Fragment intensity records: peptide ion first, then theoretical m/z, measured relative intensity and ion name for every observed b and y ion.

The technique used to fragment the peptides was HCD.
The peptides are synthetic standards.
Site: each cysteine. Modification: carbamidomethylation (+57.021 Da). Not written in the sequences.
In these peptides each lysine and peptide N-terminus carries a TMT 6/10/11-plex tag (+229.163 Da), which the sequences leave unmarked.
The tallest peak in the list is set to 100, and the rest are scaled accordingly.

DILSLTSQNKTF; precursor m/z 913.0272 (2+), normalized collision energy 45
345.197	100.00 (b1)
458.281	30.00 (b2)
571.365	17.00 (b3)
624.392	3.00 (y3)
658.397	15.00 (b4)
738.435	2.00 (y4)
771.481	4.00 (b5)
872.529	2.00 (b6)
953.525	2.00 (y6)
1054.573	1.00 (y7)

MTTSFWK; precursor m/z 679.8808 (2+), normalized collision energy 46
361.211	100.00 (b1)
376.276	71.00 (y1)
462.258	56.01 (b2)
562.355	40.99 (y2)
563.306	41.99 (b3)
650.338	45.00 (b4)
709.423	11.00 (y3)
796.456	8.00 (y4)
797.406	8.00 (b5)
897.503	3.00 (y5)
983.486	1.00 (b6)
998.551	2.00 (y6)

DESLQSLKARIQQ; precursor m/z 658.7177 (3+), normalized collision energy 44
147.076	31.01 (y1)
275.135	6.00 (y2)
345.197	91.99 (b1)
474.240	56.98 (b2)
486.811	4.00 (y6^2)
544.320	7.00 (y4)
561.272	100.00 (b3)
586.869	5.00 (y8^2)
615.357	17.00 (y5)
650.899	8.00 (y9^2)
674.356	50.00 (b4)
680.398	18.01 (b8^2)
715.916	12.00 (b9^2)
750.957	6.00 (y11^2)
802.414	34.01 (b5)
815.478	11.00 (y12^2)
889.446	18.99 (b6)
972.615	7.00 (y6)
1002.531	9.00 (b7)
1172.731	12.00 (y8)
1300.790	9.00 (y9)

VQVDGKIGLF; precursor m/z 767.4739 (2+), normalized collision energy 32
166.086	3.00 (y1)
329.239	58.01 (b1)
457.297	37.01 (b2)
543.340	41.99 (b6^2)
556.366	18.99 (b3)
599.882	45.00 (b7^2)
628.392	45.00 (b8^2)
671.393	100.00 (b4)
684.934	85.99 (b9^2)
728.414	7.00 (b5)
806.534	5.00 (y5)
863.555	100.00 (y6)
978.582	28.00 (y7)
1077.651	18.99 (y8)
1205.709	47.00 (y9)

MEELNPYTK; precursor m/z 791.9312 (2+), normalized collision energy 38
361.211	53.08 (b1)
369.223	1.23 (y4^2)
376.276	67.92 (y1)
477.323	55.57 (y2)
490.253	55.57 (b2)
619.296	100.00 (b3)
640.387	13.57 (y3)
732.380	45.68 (b4)
737.440	100.00 (y4)
846.423	66.65 (b5)
851.482	20.98 (y5)
943.476	4.94 (b6)
964.567	7.41 (y6)
1093.609	4.94 (y7)
1106.539	4.94 (b7)
1207.587	2.47 (b8)
1222.652	4.94 (y8)

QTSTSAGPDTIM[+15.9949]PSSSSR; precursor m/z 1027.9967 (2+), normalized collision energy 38
175.119	27.59 (y1)
262.151	10.35 (y2)
349.183	10.35 (y3)
358.229	100.00 (b1)
436.215	13.79 (y4)
459.276	41.38 (b2)
523.247	3.45 (y5)
546.308	31.03 (b3)
620.300	58.64 (y6)
647.356	34.47 (b4)
734.388	48.27 (b5)
767.335	3.45 (y7)
805.425	48.27 (b6)
862.447	37.94 (b7)
981.467	20.69 (y9)
1074.526	51.71 (b9)
1175.574	17.24 (b10)
1250.568	3.45 (y12)
1288.658	17.24 (b11)

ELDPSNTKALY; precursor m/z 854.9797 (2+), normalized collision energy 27
359.213	9.00 (b1)
472.297	8.00 (b2)
587.324	100.00 (b3)
672.382	12.00 (b8^2)
707.901	22.00 (b9^2)
723.460	3.00 (y4)
764.443	47.00 (b10^2)
824.508	3.00 (y5)
885.452	2.00 (b6)
938.551	2.00 (y6)
986.499	1.00 (b7)
1122.636	70.02 (y8)
1237.663	6.00 (y9)
1350.747	5.00 (y10)

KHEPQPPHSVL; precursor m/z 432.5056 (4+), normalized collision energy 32
132.102	8.00 (y1)
231.170	3.00 (y2)
242.167	2.00 (b2^3)
285.181	10.00 (b3^3)
294.218	5.00 (b1^2)
317.532	35.01 (b4^3)
318.202	4.00 (y3)
325.187	1.00 (y6^2)
360.219	40.99 (b5^3)
362.747	45.00 (b2^2)
392.569	13.00 (b6^3)
424.920	2.00 (b7^3)
427.268	100.00 (b3^2)
437.743	2.00 (y8^2)
455.261	8.00 (y4)
470.607	18.99 (b8^3)
475.795	17.00 (b4^2)
499.617	15.00 (b9^3)
532.640	1.00 (b10^3)
539.824	58.01 (b5^2)
552.314	5.00 (y5)
587.428	2.00 (b1)
588.351	2.00 (b6^2)
649.367	31.01 (y6)

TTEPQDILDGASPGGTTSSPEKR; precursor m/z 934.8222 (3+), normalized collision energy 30
266.692	20.00 (y2^2)
561.308	50.00 (b3)
673.367	60.01 (y11^2)
716.883	30.00 (y12^2)
780.913	100.00 (y14^2)
901.446	50.00 (b6)
951.510	30.00 (y17^2)
1014.531	20.00 (b7)
1121.579	39.99 (y20^2)
1242.641	50.00 (b9)
1345.727	39.99 (y11)
1370.700	10.00 (b11)
1432.759	10.00 (y12)
1457.732	10.00 (b12)

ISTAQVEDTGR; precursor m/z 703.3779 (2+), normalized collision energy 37
175.119	21.00 (y1)
232.140	5.00 (y2)
333.188	100.00 (y3)
343.254	27.00 (b1)
430.286	13.00 (b2)
448.215	14.00 (y4)
531.334	13.00 (b3)
577.258	4.00 (y5)
602.371	18.01 (b4)
676.326	5.00 (y6)
730.430	37.01 (b5)
804.385	4.00 (y7)
829.498	13.00 (b6)
875.422	8.00 (y8)
958.541	10.00 (b7)
976.469	8.00 (y9)
1063.501	36.01 (y10)
1073.568	30.00 (b8)
1174.615	2.00 (b9)